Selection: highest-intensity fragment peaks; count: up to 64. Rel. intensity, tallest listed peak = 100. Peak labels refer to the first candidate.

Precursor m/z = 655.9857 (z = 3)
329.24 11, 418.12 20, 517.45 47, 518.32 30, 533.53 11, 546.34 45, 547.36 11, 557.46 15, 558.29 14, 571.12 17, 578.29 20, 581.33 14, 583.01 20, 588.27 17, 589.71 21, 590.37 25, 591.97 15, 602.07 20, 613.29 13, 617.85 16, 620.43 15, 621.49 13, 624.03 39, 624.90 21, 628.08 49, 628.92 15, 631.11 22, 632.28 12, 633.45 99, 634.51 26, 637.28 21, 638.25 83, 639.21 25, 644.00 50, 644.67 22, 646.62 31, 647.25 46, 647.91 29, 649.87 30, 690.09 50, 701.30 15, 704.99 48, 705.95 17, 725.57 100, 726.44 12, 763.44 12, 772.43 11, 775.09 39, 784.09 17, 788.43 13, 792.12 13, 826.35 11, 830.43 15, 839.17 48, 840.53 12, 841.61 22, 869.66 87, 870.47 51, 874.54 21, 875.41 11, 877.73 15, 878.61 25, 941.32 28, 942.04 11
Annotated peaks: 725.57 y15(2+) | 633.45 y13(2+) | 690.09 y14(2+) | 628.08 b12(2+) | 839.17 y17(2+) | 546.34 y11(2+) | 775.09 y16(2+) | 589.71 y12(2+) | 418.12 b3 | 588.27 b5 | 701.30 b6 | 788.43 b7 | 840.53 y8
Candidate peptides:
- C(+57.02)EQVALSSGPPEGALHASR	99%
Elemental formula: C81H132N26O29S
Theoretical neutral mass: 1964.9374 Da
Mass error: -1.1 ppm
Order not fixed by the main ion series: C1-E2, G9-P11, G13-R19

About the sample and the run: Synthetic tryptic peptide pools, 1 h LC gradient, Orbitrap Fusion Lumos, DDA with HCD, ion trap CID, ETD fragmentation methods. The sample: run type: standard; material: synthetic tryptic peptide pool. Acquired with CID fragmentation. Fragment m/z values are accurate only to about 0.5. The peptides are synthetic standards.